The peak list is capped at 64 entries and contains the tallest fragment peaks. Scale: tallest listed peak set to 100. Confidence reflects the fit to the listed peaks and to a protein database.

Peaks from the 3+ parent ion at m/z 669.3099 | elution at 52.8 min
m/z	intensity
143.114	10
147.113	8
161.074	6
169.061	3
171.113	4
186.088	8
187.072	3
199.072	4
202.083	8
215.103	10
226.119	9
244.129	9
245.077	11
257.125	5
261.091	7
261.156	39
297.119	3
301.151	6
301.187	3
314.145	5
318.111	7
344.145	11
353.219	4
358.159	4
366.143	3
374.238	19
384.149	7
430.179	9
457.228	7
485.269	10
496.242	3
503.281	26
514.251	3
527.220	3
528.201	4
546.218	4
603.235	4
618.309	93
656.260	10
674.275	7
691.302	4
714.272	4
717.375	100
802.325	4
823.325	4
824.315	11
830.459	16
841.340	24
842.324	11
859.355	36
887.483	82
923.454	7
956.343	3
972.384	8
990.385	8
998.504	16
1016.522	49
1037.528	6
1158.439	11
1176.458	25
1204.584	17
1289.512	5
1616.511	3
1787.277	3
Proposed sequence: AGQGSGSEQGMEGLVDEINK
Probability: 0.99
PTMs: none
Mass error: +1.0 ppm
Intensity explained: 86%
Bond coverage: 14 of 19
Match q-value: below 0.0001
From protein: Autophagy-related protein 3 (SMACR_05399, A0A8S8ZMV5)
Residues: 264-283
Order taken from the database: A1-Q3, S5-E8
Ion assignments:
- 147.113: y1 +K
- 261.156: y2 +N
- 374.238: y3 +I
- 503.281: y4 +E
- 618.309: y5 +D
- 717.375: y6 +V
- 830.459: y7 +L
- 887.483: y8 +G
- 1016.522: y9 +E
- 1204.584: y11 +GM
- 257.125: b3 +AGQ
- 314.145: b4 +G
- 674.275: b8
- 802.325: b9 +Q
- 859.355: b10 +G
- 990.385: b11 +M
- 1176.458: b13 +EG
- 244.129: y2-NH3
- 485.269: y4-H2O
- 998.504: y9-H2O
- 297.119: b4-NH3
- 384.149: b5-NH3
- 527.220: b7-H2O
- 528.201: b7-NH3
- 656.260: b8-H2O
- 841.340: b10-H2O
- 842.324: b10-NH3
- 972.384: b11-H2O
- 1158.439: b13-H2O
- 169.061: EG-H2O internal
- 171.113: GL internal
- 186.088: GQ internal
- 187.072: EG internal
- 202.083: GSG internal
- 215.103: VD internal
- 245.077: DE internal
- 261.091: ME internal
- 318.111: GME internal
- 344.145: VDE internal
- 358.159: DEI internal
- 457.228: LVDE internal

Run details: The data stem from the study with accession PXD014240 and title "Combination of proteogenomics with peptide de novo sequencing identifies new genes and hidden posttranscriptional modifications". This one is from Sordaria macrospora. The sample: strain: R19027 (wild type); genotype: wild type; genome: PRJNA391581; material: mycelium; time: 7 days; medium: BMM liquid medium; method: trypsin digestion, pH 8. The proteins had been digested by trypsin.